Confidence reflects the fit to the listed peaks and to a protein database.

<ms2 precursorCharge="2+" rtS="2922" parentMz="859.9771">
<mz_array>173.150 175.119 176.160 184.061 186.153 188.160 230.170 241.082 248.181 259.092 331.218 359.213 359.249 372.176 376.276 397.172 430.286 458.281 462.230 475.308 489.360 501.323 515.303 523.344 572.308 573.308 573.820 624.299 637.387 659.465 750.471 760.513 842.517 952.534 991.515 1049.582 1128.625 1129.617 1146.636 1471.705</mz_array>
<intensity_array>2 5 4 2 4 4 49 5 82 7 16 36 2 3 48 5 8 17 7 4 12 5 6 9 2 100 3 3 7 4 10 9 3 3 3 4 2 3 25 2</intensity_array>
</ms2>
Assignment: (+229.16)-EVDPPSDLNFK(+229.16)
Confidence: highly likely
Not ruled out: nothing close
Modified residues: a TMT 6/10/11-plex tag on the N-terminus and a TMT 6/10/11-plex tag on K11
Chemical formula: C72[13C]8H125N15[15N]2O24
Theoretical neutral mass: 1717.9292 Da
Intensity explained: 67%
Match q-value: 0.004
Protein: Collagen alpha-1(XII) chain (Col12a1, Q60847)
Taxon: Mus musculus
Precursor neutral mass: 1717.940 Da
Order taken from the database: S6-D7
Identified fragments: cleaved tag at 230.170, a1+ at 331.218, b1+ at 359.213, y1-NH3+ at 359.249, y1+ at 376.276, internal DPPS at 397.172, a2+ at 430.286, b2+ at 458.281, y2+ at 523.344, b3+ at 573.308, y8++ at 573.820, internal PPSDLN at 624.299, y3+ at 637.387, y4+ at 750.471, y6+ at 952.534, y7+ at 1049.582, y8-H2O+ at 1128.625, y8-NH3+ at 1129.617, y8+ at 1146.636

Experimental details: Organism(s): Mus musculus. Conditions of this sample: strain: C57BL/6 background; material: tibialis anterior muscle; health: mixed: healthy and Duchenne muscular dystrophy models; time: 16 weeks of age; multiplexed genotypes: wild type, mdx, mdx52 (3 mice each); fraction: IEF fraction 17. Enzymatic digestion was performed using trypsin. The peptide ions were fragmented by HCD; the mass spectrometer was Q Exactive.